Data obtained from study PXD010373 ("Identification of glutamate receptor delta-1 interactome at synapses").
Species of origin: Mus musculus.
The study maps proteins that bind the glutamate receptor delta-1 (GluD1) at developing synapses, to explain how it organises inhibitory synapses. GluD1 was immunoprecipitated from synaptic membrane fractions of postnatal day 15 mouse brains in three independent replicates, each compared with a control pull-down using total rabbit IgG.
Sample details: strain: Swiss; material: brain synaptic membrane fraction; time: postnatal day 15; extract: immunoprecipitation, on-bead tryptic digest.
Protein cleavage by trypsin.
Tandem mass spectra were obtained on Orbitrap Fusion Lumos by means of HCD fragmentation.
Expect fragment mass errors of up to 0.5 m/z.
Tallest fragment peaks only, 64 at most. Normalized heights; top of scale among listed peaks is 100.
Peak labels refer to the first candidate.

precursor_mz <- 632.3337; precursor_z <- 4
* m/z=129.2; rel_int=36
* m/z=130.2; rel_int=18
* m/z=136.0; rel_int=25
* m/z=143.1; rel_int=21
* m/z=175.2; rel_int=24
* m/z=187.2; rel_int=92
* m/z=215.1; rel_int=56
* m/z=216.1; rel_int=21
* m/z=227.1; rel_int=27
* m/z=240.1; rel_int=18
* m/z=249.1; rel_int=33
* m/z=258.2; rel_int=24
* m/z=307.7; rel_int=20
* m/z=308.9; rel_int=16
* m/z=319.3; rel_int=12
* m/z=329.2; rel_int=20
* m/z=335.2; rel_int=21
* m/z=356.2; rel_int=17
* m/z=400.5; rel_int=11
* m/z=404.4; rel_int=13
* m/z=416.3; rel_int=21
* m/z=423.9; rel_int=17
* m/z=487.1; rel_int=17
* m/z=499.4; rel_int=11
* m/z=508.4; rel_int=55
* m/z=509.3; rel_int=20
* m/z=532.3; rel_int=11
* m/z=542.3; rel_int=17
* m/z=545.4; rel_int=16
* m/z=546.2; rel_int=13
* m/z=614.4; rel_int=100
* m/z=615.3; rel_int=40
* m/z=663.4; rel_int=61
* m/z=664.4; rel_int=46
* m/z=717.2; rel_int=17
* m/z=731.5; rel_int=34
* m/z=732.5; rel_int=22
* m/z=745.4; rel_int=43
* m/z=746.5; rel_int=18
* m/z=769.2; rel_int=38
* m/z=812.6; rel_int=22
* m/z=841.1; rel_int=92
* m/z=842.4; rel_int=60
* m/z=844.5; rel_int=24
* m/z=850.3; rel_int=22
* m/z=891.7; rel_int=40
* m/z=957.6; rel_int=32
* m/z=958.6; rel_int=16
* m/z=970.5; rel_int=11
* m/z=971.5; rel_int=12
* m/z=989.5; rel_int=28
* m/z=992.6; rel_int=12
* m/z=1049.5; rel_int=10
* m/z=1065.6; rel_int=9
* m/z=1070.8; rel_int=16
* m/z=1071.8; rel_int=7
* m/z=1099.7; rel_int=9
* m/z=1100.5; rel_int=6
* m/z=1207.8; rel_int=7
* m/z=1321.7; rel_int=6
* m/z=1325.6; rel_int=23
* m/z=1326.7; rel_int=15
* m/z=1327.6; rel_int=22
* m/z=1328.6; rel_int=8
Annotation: 545.4 y4, 731.5 y6, 844.5 y7, 957.6 y8, 1070.8 y9, 1207.8 y10, 1321.7 y11, 769.2 y13^2, 812.6 y14^2, 542.3 y14^3, 841.1 y15^2, 891.7 y16^2, 499.4 b4, 614.4 b5, 307.7 b5^2, 745.4 b6, 423.9 b7^2, 842.4 b15^2, 129.2 y1-H2O, 258.2 y2-H2O, 1049.5 a10, 615.3 b5+i, 746.5 b6+i, 958.6 y8+i, 1071.8 y9+i
Best match: LRQTDMTGSSQNHLLLDALREK
Certainty: almost certain
Alternatives: none
Mods: none
Explained intensity: 45%
Bonds covered: 13 of 21
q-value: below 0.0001
Source protein: Kinesin-like protein KIF21B (Kif21b, Q9QXL1)
Protein positions: 1063-1084
Protein's organism: Mus musculus